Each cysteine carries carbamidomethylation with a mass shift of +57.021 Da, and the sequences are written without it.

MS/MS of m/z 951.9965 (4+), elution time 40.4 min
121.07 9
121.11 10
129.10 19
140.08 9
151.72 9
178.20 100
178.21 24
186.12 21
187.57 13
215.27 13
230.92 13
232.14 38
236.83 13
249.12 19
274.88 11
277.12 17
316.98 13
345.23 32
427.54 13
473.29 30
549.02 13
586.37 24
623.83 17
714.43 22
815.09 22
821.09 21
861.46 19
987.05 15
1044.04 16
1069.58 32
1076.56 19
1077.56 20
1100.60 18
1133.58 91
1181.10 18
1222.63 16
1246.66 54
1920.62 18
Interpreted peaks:
ion	m/z
y2 +GR	232.14
y3 +L	345.23
y4 +Q	473.29
y5 +L	586.37
y6 +Q	714.43
y7 +M(ox)	861.46
y9 +SQ	1076.56
y10 +G	1133.58
y11 +I	1246.66
y11^2+	623.83
b2 +EF	277.12
b10	1100.60
y10-64	1069.58
a2	249.12
internal GK	186.12
y9 iso1	1077.56
Possible peptides: {"EFVGKPTILDTINKTELACNNTVIGSQM(ox)QLQLGR": "high"}
Modifications: oxidation on M28; Elemental formula: C163H274N46O54S2; Monoisotopic mass: 3803.9550 Da; Protein: Histone-lysine N-methyltransferase SETD5 (SETD5, Q9C0A6); Protein positions: 242-275; Protein's organism: Homo sapiens; Measured neutral mass: 3803.957 Da; Residues the ladder does not order: E1-F2, V3-D10, T11-V23, S26-Q27, G33-R34

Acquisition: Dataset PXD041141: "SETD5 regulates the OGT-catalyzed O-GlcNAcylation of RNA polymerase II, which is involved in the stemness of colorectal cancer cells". Organism of origin: Homo sapiens. Sample conditions: material: cells; genotype: overexpression of Flag-tagged SETD5 and OGT; treatment: Thiamet-G (OGA inhibitor); extract: anti-FLAG immunoprecipitation, SETD5 gel band in-gel tryptic digest. Proteolysis was carried out with trypsin. Spectra were recorded on Orbitrap Fusion Lumos using HCD fragmentation.